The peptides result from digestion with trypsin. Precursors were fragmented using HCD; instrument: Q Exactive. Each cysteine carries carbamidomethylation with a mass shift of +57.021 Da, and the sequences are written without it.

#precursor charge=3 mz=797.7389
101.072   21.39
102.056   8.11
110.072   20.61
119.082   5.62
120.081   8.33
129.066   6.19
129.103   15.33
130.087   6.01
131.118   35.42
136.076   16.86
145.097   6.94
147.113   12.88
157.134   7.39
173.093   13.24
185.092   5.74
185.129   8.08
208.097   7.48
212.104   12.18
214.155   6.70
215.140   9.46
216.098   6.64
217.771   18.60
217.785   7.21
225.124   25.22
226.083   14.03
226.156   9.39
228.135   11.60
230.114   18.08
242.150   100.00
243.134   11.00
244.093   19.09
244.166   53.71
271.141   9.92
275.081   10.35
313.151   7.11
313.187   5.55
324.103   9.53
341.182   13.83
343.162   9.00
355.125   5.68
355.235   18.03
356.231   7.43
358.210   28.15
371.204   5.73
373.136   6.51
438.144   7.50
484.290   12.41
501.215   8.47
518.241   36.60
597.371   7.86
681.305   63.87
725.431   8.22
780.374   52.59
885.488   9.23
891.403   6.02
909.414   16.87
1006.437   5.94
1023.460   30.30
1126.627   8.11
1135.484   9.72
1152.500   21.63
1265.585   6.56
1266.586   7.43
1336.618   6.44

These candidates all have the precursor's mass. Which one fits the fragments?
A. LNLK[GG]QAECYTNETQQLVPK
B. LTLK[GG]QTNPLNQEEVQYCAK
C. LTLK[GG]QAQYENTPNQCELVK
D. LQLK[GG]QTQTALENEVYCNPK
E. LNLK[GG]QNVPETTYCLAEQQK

The peptide is LQLK[GG]QTQTALENEVYCNPK (D). Looking at matched b and y ions, we get 3 for A, 2 for B, 2 for C, 16 for D and 2 for E.

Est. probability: 0.99
Interpreted peaks: 101.07 -> imm(Q), 102.06 -> imm(E), 129.10 -> y1-H2O, 130.09 -> y1-NH3, 136.08 -> imm(Y), 145.10 -> int(TA-CO), 147.11 -> y1, 157.13 -> int(AL-CO), 173.09 -> int(TA), 185.13 -> int(AL), 212.10 -> int(NP), 214.16 -> a2, 215.14 -> int(LE-CO), 216.10 -> int(EN-CO), 225.12 -> b2-NH3, 226.08 -> int(EN-H2O), 226.16 -> y2-H2O, 230.11 -> int(QT), 242.15 -> b2, 243.13 -> int(LE), 244.09 -> int(EN), 244.17 -> y2, 275.08 -> int(CN), 324.10 -> int(YC), 341.18 -> y3-NH3, 343.16 -> int(NEV), 355.13 -> int(ENE-H2O), 355.24 -> b3, 356.23 -> int(LK[GG]), 358.21 -> y3, 371.20 -> int(K[GG]Q), 373.14 -> int(ENE), 438.14 -> int(YCN), 484.29 -> int(QLK[GG]), 501.22 -> y4-NH3, 518.24 -> y4, 597.37 -> b4, 681.31 -> y5, 725.43 -> b5, 780.37 -> y6, 891.40 -> y7-H2O, 909.41 -> y7, 1006.44 -> y8-NH3, 1023.46 -> y8, 1126.63 -> b9, 1135.48 -> y9-NH3, 1152.50 -> y9, 1265.59 -> y10, 1266.59 -> y10 iso1, 1336.62 -> y11